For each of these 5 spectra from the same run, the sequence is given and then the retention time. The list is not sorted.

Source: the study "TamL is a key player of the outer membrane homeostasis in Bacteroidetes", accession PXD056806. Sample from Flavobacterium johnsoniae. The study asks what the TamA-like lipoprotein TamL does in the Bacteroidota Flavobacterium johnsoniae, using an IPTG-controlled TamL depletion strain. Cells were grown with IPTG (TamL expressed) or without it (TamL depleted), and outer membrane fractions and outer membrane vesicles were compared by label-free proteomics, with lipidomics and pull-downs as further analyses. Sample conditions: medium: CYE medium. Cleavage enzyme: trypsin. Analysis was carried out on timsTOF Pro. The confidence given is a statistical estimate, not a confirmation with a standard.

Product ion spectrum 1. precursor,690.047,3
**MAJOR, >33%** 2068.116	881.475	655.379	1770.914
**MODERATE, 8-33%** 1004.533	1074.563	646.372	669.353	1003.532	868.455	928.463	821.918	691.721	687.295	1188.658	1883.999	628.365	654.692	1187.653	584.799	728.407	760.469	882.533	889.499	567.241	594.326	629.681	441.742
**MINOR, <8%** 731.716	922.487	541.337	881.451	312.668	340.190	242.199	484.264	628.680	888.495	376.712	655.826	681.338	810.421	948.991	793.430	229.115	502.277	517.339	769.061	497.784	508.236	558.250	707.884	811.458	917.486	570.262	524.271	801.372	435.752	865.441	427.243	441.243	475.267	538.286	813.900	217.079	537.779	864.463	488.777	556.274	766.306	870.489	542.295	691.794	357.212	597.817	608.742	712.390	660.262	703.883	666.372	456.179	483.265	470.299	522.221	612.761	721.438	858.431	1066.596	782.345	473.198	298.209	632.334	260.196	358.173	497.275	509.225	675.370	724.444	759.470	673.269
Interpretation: ALIKDNPELADELEEKIK (prob. 99%)
Peak labels: 260.196 -> y2, 298.209 -> b3, 340.190 -> internal PEL, 357.212 -> internal IKD, 358.173 -> internal KDN, 376.712 -> b7(2+), 435.752 -> y7-H2O(2+), 441.243 -> b8(2+), 470.299 -> internal LIKD, 488.777 -> b9-H2O(2+), 497.784 -> b9(2+), 502.277 -> y8(2+), 517.339 -> y4, 537.779 -> y9(2+), 538.286 -> y9(2+) M+1, 541.337 -> b5, 594.326 -> y10(2+), 628.365 -> y5-H2O, 646.372 -> y5, 655.379 -> b6, 759.470 -> y6, 821.918 -> y14(2+), 864.463 -> b8-NH3, 870.489 -> y7-H2O, 881.475 -> b8, 888.495 -> y7, 1003.532 -> y8, 1074.563 -> y9, 1187.653 -> y10, 1188.658 -> y10 M+1, 1770.914 -> y15, 1883.999 -> y16, 2068.116 -> parent
tR = 62.6 min

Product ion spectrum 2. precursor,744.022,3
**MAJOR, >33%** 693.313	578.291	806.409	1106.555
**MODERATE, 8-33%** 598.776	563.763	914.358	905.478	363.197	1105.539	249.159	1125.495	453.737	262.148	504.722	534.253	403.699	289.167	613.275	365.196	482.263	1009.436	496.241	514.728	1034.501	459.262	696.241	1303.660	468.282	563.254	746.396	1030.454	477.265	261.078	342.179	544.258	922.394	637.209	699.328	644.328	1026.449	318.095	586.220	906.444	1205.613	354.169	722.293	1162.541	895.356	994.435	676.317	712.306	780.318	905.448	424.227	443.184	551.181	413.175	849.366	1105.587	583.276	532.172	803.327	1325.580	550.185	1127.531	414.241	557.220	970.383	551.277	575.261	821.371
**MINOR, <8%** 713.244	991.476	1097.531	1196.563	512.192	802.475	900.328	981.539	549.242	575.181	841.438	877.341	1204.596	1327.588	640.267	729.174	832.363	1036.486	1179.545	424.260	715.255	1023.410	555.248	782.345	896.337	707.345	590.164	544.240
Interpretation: LYFGDDDSLVAEVIDNTTSR (prob. 99%)
Peak labels: 249.159 -> a2, 262.148 -> y2, 363.197 -> y3, 403.699 -> y7(2+), 424.227 -> b3, 578.291 -> y5, 693.313 -> y6, 806.409 -> y7, 895.356 -> b8-H2O, 905.478 -> y8, 1026.449 -> b9, 1034.501 -> y9, 1105.539 -> y10, 1125.495 -> b10, 1196.563 -> b11, 1204.596 -> y11, 1325.580 -> b12
tR = 80.4 min

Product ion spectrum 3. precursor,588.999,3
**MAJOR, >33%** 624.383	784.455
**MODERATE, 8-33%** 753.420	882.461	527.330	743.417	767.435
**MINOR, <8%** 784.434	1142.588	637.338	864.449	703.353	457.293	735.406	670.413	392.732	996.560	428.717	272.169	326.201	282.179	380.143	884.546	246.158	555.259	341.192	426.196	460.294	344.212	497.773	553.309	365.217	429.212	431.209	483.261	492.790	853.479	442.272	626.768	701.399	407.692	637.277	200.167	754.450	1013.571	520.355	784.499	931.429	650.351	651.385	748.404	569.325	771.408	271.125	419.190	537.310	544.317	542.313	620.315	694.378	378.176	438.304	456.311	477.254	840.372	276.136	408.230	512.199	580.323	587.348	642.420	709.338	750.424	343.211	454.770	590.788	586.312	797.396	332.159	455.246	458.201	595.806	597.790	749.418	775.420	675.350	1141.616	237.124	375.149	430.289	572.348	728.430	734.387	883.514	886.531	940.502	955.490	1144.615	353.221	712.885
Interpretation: TLKIDVNVEEPALAPR (prob. 99%)
Peak labels: 272.169 -> y2, 282.179 -> internal PAL, 343.211 -> y3, 392.732 -> b7(2+), 438.304 -> b4-H2O, 442.272 -> b8(2+), 456.311 -> b4, 497.773 -> b9-H2O(2+), 527.330 -> y5, 624.383 -> y6, 642.420 -> a6, 670.413 -> b6, 735.406 -> y7-H2O, 753.420 -> y7, 767.435 -> b7-NH3, 784.455 -> b7, 864.449 -> y8-H2O, 882.461 -> y8, 883.514 -> b8, 1141.616 -> b10
tR = 63.8 min

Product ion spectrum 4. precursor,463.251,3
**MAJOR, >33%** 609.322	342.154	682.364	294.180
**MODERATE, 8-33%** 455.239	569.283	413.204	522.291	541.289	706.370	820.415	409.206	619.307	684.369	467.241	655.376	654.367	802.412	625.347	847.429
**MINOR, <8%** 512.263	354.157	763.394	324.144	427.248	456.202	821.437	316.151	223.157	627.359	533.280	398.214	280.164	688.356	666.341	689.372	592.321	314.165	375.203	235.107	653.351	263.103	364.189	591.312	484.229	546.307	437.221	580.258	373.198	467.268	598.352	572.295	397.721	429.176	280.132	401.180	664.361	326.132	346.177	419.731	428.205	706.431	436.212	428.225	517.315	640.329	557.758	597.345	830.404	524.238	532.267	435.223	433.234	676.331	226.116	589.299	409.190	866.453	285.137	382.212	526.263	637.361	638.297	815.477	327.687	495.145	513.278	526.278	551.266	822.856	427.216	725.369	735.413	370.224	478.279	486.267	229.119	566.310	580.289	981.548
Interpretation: GFHILGGPSLDFK (prob. 99%)
Peak labels: 229.119 -> internal LD, 235.107 -> internal DF-CO, 263.103 -> internal DF, 294.180 -> y2, 314.165 -> a3, 316.151 -> internal SLD, 324.144 -> b3-H2O, 342.154 -> b3, 373.198 -> y7-H2O(2+), 409.206 -> y3, 413.204 -> internal PSLD, 455.239 -> b4, 522.291 -> y4, 591.312 -> y5-H2O, 592.321 -> y11(2+), 597.345 -> a6, 609.322 -> y5, 625.347 -> b6, 654.367 -> a7, 664.361 -> b7-H2O, 682.364 -> b7, 688.356 -> y6-H2O, 706.370 -> y6, 763.394 -> y7, 802.412 -> y8-H2O, 820.415 -> y8, 866.453 -> b9
tR = 71.0 min

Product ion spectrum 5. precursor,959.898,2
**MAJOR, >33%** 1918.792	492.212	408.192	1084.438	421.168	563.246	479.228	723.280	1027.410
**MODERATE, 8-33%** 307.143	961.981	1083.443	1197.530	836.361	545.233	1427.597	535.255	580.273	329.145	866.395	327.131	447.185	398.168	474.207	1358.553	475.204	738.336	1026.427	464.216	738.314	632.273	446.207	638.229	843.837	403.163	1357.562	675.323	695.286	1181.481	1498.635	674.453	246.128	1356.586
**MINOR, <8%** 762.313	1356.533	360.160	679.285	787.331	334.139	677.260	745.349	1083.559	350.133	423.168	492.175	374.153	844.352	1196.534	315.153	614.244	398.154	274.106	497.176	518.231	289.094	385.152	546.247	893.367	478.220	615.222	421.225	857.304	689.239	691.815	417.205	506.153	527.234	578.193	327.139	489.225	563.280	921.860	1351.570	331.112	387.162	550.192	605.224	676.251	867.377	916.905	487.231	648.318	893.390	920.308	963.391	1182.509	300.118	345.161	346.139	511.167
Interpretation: SFDAAAC(cam)IGC(cam)GAC(cam)VATC(cam)K (prob. 99%)
Peak labels: 307.143 -> y2, 329.145 -> internal DAAA, 334.139 -> internal FDA, 345.161 -> internal AC(cam)I, 350.133 -> b3, 374.153 -> internal AAAC(cam), 403.163 -> b4-H2O, 408.192 -> y3, 421.168 -> b4, 464.216 -> a5, 474.207 -> b5-H2O, 479.228 -> y4, 492.212 -> b5, 535.255 -> a6, 545.233 -> b6-H2O, 563.246 -> b6, 695.286 -> a7, 723.280 -> b7, 738.336 -> y6, 836.361 -> b8, 866.395 -> y8, 893.390 -> b9, 1026.427 -> y9, 1083.443 -> y10, 1181.481 -> b12, 1196.534 -> y11, 1356.533 -> y12, 1427.597 -> y13, 1498.635 -> y14, 1918.792 -> parent
tR = 52.7 min